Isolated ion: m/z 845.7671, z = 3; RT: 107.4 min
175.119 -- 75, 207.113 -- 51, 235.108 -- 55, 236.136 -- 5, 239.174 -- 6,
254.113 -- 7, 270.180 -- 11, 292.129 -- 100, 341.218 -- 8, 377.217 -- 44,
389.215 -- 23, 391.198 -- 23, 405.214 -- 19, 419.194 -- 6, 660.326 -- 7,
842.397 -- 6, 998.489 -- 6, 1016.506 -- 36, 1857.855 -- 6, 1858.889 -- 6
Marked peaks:
- 175.119: y1
- 207.113: a2
- 235.108: b2
- 270.180: int GIV
- 292.129: b3
- 377.217: a4
- 389.215: y3
- 405.214: b4
- 419.194: int PSSF
- 998.489: y9-H2O
- 1016.506: y9
Possible peptides:
1) AYGIVPSSFLGALGADAGVERDVDR - 90%
Modified residues: none; Formula: C111H175N31O37; Calculated monoisotopic mass: 2534.2765 Da; Error: +1.2 ppm; Explained intensity: 85%; Residues whose order the peaks leave open: A1-Y2, V5-D16, A17-D22, V23-D24

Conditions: The sample is from Microbacterium sp. LEw-1055. Conditions of this sample: strain: Viu22. The proteins underwent trypsin digestion. Tandem mass spectra were obtained on Q Exactive HF.